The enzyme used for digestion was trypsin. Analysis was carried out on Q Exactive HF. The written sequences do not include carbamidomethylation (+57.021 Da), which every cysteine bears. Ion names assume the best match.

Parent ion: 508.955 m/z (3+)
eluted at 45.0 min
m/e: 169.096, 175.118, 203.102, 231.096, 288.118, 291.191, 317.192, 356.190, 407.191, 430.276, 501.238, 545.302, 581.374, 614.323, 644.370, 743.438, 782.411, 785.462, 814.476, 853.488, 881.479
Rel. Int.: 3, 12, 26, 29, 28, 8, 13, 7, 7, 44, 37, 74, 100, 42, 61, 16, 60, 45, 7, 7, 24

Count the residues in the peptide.
It contains 14 residues.

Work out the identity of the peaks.
y1 +R = 175.12, y3 +AA = 317.19, y4 +L = 430.28, y5 +D = 545.30, y6 +V = 644.37, y7 +V = 743.44, y8 +A = 814.48, b4 = 501.24, b5 +L = 614.32, b6^2 +P = 356.19, b7 +A = 782.41, b8 +V = 881.48, a8 = 853.49, int. PA = 169.10

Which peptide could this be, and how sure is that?
- TRQDLPAVVDLAAR [confident, 99%]

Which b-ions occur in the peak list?
b4, b5, b6, b7 and b8.

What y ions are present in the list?
y1, y3, y4, y5, y6, y7 and y8.